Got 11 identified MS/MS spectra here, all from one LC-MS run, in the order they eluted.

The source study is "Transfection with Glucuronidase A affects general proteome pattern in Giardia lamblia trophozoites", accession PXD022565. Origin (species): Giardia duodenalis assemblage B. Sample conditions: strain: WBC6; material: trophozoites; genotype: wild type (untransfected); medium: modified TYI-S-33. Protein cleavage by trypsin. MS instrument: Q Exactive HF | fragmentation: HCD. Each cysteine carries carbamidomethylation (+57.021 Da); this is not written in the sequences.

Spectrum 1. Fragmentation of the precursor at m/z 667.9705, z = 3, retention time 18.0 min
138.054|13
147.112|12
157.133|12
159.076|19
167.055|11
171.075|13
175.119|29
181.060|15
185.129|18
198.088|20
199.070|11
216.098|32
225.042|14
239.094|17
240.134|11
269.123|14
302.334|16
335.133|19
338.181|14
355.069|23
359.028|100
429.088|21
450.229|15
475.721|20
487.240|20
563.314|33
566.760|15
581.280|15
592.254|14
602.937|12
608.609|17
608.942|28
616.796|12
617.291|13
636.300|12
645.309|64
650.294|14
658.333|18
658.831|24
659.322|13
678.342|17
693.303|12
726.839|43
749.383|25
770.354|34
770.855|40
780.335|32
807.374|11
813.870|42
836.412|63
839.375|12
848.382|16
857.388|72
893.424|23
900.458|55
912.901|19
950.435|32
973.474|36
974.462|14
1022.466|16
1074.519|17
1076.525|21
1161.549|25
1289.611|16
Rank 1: ASQSSSYGASTHSADLTSSR via the M+2 peak
Match confidence: 99%
Bonds covered: 16 of 19
Annotated peaks: y17^2 (857.388), y13^2 (645.309), y8 (836.412), y14^2 (726.839), y16^2 (813.870), y15^2 iso1 (770.855), y9 (973.474), y15^2 (770.354), y5 (563.314), internal-SQ (216.098), y1 (175.119), y7 (749.383), y11 (1161.549), internal-SQ-H2O (198.088), y9^2 (487.240), b2 (159.076), y18-NH3^2 (912.901), y6 (678.342), y10 (1074.519), y17-H2O^2 (848.382), y13 (1289.611), y11^2 (581.280), y4 (450.229), b3-H2O (269.123), y12^2 (616.796), y13-H2O^2 (636.300)

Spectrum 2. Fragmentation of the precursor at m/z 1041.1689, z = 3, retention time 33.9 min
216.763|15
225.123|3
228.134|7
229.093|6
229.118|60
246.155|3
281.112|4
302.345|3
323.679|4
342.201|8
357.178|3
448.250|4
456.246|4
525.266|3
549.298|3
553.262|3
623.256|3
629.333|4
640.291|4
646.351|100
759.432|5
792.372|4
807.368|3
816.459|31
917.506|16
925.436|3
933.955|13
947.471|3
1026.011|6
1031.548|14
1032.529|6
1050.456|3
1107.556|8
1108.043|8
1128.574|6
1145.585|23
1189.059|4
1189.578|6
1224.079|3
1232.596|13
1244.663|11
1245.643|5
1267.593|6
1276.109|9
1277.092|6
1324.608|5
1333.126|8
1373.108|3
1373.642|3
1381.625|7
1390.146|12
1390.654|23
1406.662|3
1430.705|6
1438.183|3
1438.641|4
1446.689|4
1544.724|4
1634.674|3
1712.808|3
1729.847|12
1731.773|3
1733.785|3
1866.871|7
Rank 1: VEINNSSYYAIHGQNGEVNNTGIPTTTAR via the M+1 peak
Match confidence: 98%
Bonds covered: 21 of 28
Annotated peaks: y6 (646.351), b2 (229.118), y8 (816.459), y26^2 iso1 (1390.654), y11 (1145.585), y9 (917.506), y10 (1031.548), y23^2 (1232.596), y18^2 (933.955), y17 (1729.847), y26^2 (1390.146), y12 (1244.663), y24^2 (1276.109), y25^2 (1333.126), y21^2 (1107.556), b3 (342.201), y26-NH3^2 (1381.625), internal-IN (228.134), y18 (1866.871), y20^2 (1026.011), internal-NN (229.093), y14 (1430.705), y11-NH3 (1128.574), y24-NH3^2 (1267.593), y7 (759.432), y25-NH3^2 (1324.608), y22^2 (1189.059), y27^2 (1446.689), y6^2 (323.679), y6-NH3 (629.333), b4 (456.246), y4 (448.250), b6-NH3 (640.291), y23-NH3^2 (1224.079), b27^2 (1438.183), internal-EIN (357.178), y17-NH3 (1712.808), y18-NH3^2 (925.436), b5-NH3 (553.262), y2 (246.155), y5 (549.298), b12-H2O (1373.642)

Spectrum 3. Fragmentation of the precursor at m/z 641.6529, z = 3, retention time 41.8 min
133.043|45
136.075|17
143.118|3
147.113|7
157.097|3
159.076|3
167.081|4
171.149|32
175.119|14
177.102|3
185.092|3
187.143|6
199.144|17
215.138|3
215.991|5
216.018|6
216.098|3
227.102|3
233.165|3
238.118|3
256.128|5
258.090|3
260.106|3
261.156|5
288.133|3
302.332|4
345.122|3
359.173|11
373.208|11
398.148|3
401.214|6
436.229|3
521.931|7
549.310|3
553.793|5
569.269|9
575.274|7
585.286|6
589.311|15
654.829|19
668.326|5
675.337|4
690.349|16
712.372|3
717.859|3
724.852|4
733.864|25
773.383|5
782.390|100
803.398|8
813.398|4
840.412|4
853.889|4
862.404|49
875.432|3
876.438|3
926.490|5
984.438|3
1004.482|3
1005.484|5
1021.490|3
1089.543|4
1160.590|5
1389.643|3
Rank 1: VVCPSAMAYLCLRPER via the M+1 peak
Match confidence: 99%
Bonds covered: 9 of 15
Annotated peaks: y13^2 (782.390), y14^2 (862.404), C(cam) immonium (133.043), a2 (171.149), y12^2 (733.864), y10^2 (654.829), Y immonium (136.075), b2 (199.144), y11^2 (690.349), y9^2 (589.311), y1 (175.119), b3 (359.173), y13^3 (521.931), y14^3 (575.274), y3 (401.214), internal-PSA (256.128), y8^2 (553.793), y13-H2O^2 (773.383), y9-NH3 (1160.590), y7-NH3 (926.490), y14-NH3^2 (853.889), y12-H2O^2 (724.852), y6-NH3 (813.398), y8-NH3 (1089.543), internal-PS-H2O (167.081), internal-CP (258.090), internal-PS (185.092), internal-PS-CO (157.097), internal-PSA-H2O (238.118), internal-CPS (345.122), internal-VC (260.106), internal-PE (227.102), internal-SA (159.076)

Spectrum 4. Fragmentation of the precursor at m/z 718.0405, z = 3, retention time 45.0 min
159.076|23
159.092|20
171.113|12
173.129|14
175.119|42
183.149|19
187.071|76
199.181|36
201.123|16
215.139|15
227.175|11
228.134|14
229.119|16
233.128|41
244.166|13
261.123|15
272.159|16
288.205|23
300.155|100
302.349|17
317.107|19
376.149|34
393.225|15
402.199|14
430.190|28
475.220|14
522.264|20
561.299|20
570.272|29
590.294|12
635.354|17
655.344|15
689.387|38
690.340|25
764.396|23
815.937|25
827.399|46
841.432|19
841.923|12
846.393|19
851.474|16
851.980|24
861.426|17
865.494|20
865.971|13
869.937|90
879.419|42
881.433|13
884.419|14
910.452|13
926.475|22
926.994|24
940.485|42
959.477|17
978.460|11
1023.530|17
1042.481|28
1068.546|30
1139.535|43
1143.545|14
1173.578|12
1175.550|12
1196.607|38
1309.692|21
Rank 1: GELIGGSDIIQQLHESGELR via the M+1 peak
Match confidence: 99%
Bonds covered: 13 of 19
Annotated peaks: b3 (300.155), y16^2 (869.937), b2 (187.071), y7 (827.399), y1 (175.119), y8 (940.485), y10 (1196.607), internal-LI-CO (199.181), y9 (1068.546), y6 (690.340), y2 (288.205), a2 (159.076), y17^2 (926.475), y11 (1309.692), y5 (561.299), internal-GGSD (317.107), y15^2 (841.432), y16-NH3^2 (861.426), a3 (272.159), internal-DI (229.119), internal-DI-CO (201.123), y11^2 (655.344), internal-IGG (228.134), y10-NH3^2 (590.294), internal-IG (171.113), internal-LI (227.175)

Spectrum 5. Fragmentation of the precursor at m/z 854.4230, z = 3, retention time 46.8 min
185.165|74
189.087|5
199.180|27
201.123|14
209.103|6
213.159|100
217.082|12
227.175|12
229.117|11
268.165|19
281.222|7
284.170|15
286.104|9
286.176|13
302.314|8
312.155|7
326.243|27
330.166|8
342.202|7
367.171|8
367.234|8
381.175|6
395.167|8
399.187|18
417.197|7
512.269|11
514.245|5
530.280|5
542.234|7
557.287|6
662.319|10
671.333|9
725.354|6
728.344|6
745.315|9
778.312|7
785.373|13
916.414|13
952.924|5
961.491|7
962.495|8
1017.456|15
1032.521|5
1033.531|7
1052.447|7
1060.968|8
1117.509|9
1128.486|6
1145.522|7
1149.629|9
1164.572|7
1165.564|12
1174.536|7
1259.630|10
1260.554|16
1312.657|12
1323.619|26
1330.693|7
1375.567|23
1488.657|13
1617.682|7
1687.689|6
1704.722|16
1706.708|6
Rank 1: VLIIDTSISELDDQTMNNCLHK via the M+2 peak
Match confidence: 99%
Bonds covered: 16 of 21
Annotated peaks: b2 (213.159), a2 (185.165), internal-LI-CO (199.180), b3 (326.243), y11 (1375.567), y10 (1260.554), y14 (1704.722), y8 (1017.456), y2 (284.170), internal-SI (201.123), y7 (916.414), y12 (1488.657), y6 (785.373), internal-LI (227.175), internal-DT (217.082), internal-ID (229.117), y5 (671.333), y19^2 (1117.509), internal-IDT (330.166), y18^2 (1060.968), y9 (1145.522), internal-IDTS (417.197), internal-IDT-H2O (312.155), y13 (1617.682), y18-NH3^2 (1052.447), internal-IID (342.202), y4 (557.287), y9-NH3 (1128.486), y14-NH3 (1687.689), y16^2 (952.924), internal-TS (189.087)

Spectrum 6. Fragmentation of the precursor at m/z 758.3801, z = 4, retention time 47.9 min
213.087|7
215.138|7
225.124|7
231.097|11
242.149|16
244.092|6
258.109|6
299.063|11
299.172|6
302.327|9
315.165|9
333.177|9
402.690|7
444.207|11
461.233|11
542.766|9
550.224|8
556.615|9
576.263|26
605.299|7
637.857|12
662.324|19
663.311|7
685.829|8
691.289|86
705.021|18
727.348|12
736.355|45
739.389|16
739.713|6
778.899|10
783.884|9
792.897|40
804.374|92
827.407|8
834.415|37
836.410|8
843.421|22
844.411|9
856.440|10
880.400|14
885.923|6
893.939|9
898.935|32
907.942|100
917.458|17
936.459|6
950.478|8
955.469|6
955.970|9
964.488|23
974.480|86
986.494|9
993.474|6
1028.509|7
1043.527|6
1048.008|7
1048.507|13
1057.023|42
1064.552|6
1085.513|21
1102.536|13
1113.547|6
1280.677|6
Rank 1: KLQEELDDRENTITELQGLLDDQEGK via the M+1 peak
Match confidence: 99%
Bonds covered: 15 of 25
Annotated peaks: b15^2 (907.942), y7 (804.374), y6 (691.289), y9 (974.480), b12^2 (736.355), b18^2 (1057.023), b13^2 (792.897), b14-H2O^2 (834.415), b15-H2O^2 (898.935), y5 (576.263), b16^2 (964.488), b14^2 (843.421), y10-NH3 (1085.513), b18^3 (705.021), y8 (917.458), internal-LQ (242.149), y10 (1102.536), b18-NH3^2 (1048.507), b12-H2O^2 (727.348), y4-NH3 (444.207), y4 (461.233), internal-TE (231.097), b7 (856.440), y3-H2O (315.165), y3 (333.177), b16-NH3^2 (955.970), y10-H2O^2 (542.766), b13-H2O^2 (783.884), y22^3 (844.411), b11^2 (685.829), internal-TI (215.138), internal-TE-H2O (213.087), y7^2 (402.690), b17^2 (1028.509), internal-QE (258.109), internal-EN (244.092), internal-LQG (299.172)

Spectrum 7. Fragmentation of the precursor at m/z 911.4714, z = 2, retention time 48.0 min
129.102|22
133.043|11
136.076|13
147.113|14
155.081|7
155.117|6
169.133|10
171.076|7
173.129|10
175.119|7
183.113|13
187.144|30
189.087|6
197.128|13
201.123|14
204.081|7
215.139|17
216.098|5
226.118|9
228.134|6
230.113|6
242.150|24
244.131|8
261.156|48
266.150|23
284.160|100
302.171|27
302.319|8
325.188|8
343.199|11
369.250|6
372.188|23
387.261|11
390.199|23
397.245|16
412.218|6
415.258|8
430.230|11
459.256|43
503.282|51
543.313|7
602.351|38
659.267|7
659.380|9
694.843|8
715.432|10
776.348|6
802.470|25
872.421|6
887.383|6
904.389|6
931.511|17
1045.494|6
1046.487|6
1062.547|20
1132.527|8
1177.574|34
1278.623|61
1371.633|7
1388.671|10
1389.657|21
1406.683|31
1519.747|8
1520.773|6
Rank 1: ISTLQTDMESIVLENK via the M+1 peak
Match confidence: 99%
Bonds covered: 14 of 15
Annotated peaks: b3-H2O (284.160), y11 (1278.623), y4 (503.282), y2 (261.156), y5 (602.351), y10 (1177.574), y12 (1406.683), internal-TL-CO (187.144), b3 (302.171), y7 (802.470), internal-LQ (242.150), y3-H2O (372.188), y3 (390.199), y1-H2O (129.102), y12-NH3 (1389.657), y9 (1062.547), internal-TL (215.139), y8 (931.511), b4-H2O (397.245), b2 (201.123), y1 (147.113), internal-TL-H2O (197.128), b2-H2O (183.113), internal-TLQ (343.199), internal-STLQ (430.230), a4 (387.261), y6 (715.432), a2 (173.129), y12-H2O (1388.671), y2-NH3 (244.131), internal-TLQ-H2O (325.188), b4 (415.258), y12-H2O^2 (694.843), internal-ST-H2O (171.076), b5 (543.313), internal-QT (230.113), internal-ST (189.087), b8-H2O (872.421)

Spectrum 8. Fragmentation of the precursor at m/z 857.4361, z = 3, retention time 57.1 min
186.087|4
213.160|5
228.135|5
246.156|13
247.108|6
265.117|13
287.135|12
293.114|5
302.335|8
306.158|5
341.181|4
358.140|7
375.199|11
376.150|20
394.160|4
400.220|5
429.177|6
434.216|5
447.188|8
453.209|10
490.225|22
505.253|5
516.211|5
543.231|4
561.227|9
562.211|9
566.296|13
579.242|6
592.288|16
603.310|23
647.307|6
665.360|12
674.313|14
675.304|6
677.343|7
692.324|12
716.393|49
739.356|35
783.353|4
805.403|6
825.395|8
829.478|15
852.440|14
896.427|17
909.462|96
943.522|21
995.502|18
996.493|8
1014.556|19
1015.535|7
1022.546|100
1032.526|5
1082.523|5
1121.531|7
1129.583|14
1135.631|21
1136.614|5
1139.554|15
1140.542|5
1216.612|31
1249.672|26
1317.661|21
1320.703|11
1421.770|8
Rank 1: IDSHIVCAVSGLTSDANILIDEAR via the M+1 peak
Match confidence: 99%
Bonds covered: 19 of 23
Annotated peaks: y6 (716.393), y11 (1216.612), y5 (603.310), y4 (490.225), y8 (943.522), y12 (1317.661), y9 (1014.556), b9 (995.502), b8 (896.427), y7 (829.478), b11 (1139.554), y10 (1129.583), y2 (246.156), b5 (566.296), b6 (665.360), y3 (375.199), b4 (453.209), b7 (825.395), b11-H2O (1121.531), b13^2 (677.343), b10 (1082.523)

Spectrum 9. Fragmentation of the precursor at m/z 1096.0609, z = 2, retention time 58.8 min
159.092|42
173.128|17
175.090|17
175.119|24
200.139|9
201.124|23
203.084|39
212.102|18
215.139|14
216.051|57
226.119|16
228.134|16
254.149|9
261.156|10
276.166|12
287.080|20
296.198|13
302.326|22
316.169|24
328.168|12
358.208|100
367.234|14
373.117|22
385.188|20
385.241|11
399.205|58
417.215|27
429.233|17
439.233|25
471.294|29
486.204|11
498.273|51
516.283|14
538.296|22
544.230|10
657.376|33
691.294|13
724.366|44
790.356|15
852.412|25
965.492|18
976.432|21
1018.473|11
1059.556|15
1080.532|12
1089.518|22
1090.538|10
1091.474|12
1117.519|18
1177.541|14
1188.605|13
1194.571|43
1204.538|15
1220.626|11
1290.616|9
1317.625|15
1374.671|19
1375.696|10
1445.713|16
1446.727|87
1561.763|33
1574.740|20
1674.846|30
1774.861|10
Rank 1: AMLTVLDPESTEFVWLPNK via the M+1 peak
Match confidence: 99%
Bonds covered: 11 of 18
Annotated peaks: y3 (358.208), y12 (1446.727), b4-H2O (399.205), b5-H2O (498.273), W immonium (159.092), b2 (203.084), y13 (1561.763), y5 (657.376), y14 (1674.846), y4 (471.294), b4 (417.215), b3 (316.169), internal-TV (201.124), internal-PN (212.102), a2 (175.090), internal-TV-CO (173.128), internal-TVLD (429.233), internal-LT (215.139), b5 (516.283), internal-PESTEF (691.294), y10 (1220.626), y2 (261.156)

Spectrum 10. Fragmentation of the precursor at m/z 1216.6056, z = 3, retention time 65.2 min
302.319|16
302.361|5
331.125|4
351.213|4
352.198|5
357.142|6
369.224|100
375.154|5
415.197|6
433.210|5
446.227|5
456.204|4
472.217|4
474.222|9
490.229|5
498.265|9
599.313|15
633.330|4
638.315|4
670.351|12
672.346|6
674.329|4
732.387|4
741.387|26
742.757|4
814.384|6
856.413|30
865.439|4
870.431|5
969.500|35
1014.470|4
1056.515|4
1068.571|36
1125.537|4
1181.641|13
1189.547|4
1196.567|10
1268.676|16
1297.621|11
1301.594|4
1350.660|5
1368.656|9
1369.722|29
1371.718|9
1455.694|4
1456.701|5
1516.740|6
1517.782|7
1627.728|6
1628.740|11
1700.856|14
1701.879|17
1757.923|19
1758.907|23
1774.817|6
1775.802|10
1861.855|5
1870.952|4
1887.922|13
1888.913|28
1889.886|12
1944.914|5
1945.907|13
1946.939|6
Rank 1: SATDVLSSLHNATASGDFLGPSFTSLVLDAATEPPR via the M+3 peak
Match confidence: 99%
Bonds covered: 23 of 35
Annotated peaks: y3 (369.224), y10 (1068.571), y9 (969.500), y8 (856.413), y13 (1369.722), b19 iso1 (1888.913), y7 (741.387), y17 (1757.923), y12 (1268.676), y5 (599.313), y16 (1700.856), b19 (1887.922), y11 (1181.641), b20 iso1 (1945.907), y6 (670.351), b13 (1297.621), b17 iso1 (1628.740), b12 (1196.567), b14 (1368.656), y4 (498.265), b5 (474.222), b18 (1774.817), b17 (1627.728), b17^2 (814.384), b4-H2O (357.142), b14-H2O (1350.660), b20 (1944.914), b15 iso1 (1456.701), internal-GDFL (433.210), y3-NH3 (352.198), b4 (375.154), b15 (1455.694), b5-H2O (456.204), b7 (674.329), y3-H2O (351.213), b11 (1125.537), b22-NH3^2 (1056.515), internal-ASGD (331.125)

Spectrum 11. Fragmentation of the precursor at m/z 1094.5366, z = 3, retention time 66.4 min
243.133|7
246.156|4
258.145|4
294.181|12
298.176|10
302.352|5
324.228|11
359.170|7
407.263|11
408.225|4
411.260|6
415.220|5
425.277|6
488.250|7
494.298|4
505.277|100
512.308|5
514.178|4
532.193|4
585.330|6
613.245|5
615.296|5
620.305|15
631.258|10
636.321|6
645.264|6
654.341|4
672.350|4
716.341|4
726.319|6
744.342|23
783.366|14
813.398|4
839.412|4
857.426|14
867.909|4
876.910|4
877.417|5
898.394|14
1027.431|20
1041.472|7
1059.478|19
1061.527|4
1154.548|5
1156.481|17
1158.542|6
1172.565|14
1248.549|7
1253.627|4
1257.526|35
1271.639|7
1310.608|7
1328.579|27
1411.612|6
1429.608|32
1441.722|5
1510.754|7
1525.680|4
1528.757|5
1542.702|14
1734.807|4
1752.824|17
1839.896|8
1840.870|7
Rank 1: IEGSEEVISDLVGLSPILTATEEDYDPNFK via the M+1 peak
Match confidence: 99%
Bonds covered: 21 of 29
Annotated peaks: y4 (505.277), y10 (1257.526), y12 (1429.608), y11 (1328.579), b7 (744.342), y8 (1027.431), b10 (1059.478), y9 (1156.481), y15 (1752.824), y5 (620.305), b8 (857.426), y13 (1542.702), b11 (1172.565), y7 (898.394), y6 (783.366), y2 (294.181), internal-PIL (324.228), internal-LSP (298.176), b2 (243.133), b12 (1271.639), y4-NH3 (488.250), b10-H2O (1041.472), internal-PNF (359.170), b15-H2O (1510.754), b7-H2O (726.319), internal-PILT (425.277), b6 (645.264), internal-LSPI (411.260), y12-H2O (1411.612), b11-H2O (1154.548), y15^2 iso1 (877.417), internal-VISD (415.220), b15 (1528.757), b14 (1441.722), b12-H2O (1253.627), b8-H2O (839.412), y15^2 (876.910), y15-H2O^2 (867.909), y15-H2O (1734.807), a7 (716.341), y3 (408.225), y13-NH3 (1525.680), internal-GLS (258.145)